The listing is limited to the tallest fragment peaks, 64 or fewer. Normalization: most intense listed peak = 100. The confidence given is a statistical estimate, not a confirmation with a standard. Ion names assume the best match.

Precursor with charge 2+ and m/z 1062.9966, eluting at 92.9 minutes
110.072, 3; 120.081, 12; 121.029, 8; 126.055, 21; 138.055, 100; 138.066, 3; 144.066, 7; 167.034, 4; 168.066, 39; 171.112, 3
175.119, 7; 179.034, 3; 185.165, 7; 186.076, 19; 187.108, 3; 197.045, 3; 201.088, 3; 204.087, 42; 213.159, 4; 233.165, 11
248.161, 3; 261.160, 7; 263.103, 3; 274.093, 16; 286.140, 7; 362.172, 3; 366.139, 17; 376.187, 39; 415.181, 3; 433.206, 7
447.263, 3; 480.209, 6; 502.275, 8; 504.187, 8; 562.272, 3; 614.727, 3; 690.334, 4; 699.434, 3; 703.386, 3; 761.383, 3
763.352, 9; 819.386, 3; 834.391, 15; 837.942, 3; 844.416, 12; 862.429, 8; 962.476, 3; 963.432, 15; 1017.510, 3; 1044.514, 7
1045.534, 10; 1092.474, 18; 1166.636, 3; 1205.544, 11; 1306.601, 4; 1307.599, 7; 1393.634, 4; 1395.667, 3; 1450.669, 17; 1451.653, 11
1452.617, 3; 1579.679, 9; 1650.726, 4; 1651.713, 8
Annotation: y1 +R at 175.119, y4 +NC[Carbamidomethyl]I at 562.272, y6 +SN at 763.352, y7 +A at 834.391, y8 +E at 963.432, y9 +E at 1092.474, y10 +L at 1205.544, y11 +T at 1306.601, y12 +S at 1393.634, y13 +G at 1450.669, y14 +E at 1579.679, y15 +A at 1650.726, b2 +LF at 261.160, b3 +D at 376.187, b8 at 819.386, a2 at 233.165, internal-DVA at 286.140, internal-FDV at 362.172, internal-DVAE at 415.181, internal-FDVA at 433.206, F immonium at 120.081
Sequences that fit:
#1 LFDVAEGSTLEEASNNC[Carbamidomethyl]IR, high, 99%
Modifications: carbamidomethylation on C17
Explained intensity: 33%
Protein: cGMP-specific 3',5'-cyclic phosphodiesterase (Pde5a, Q8CG03)
Residues: 194-212
Order not fixed by the main ion series: L1-F2, S14-N15, N16-I18

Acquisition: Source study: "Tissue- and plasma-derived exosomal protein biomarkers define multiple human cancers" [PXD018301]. Species in the dataset: Homo sapiens and Mus musculus. The sample: material: exosomes from cell culture supernatant; extract: sequential ultracentrifugation, tryptic digest. Proteolysis was carried out with trypsin. The data were collected using HCD fragmentation.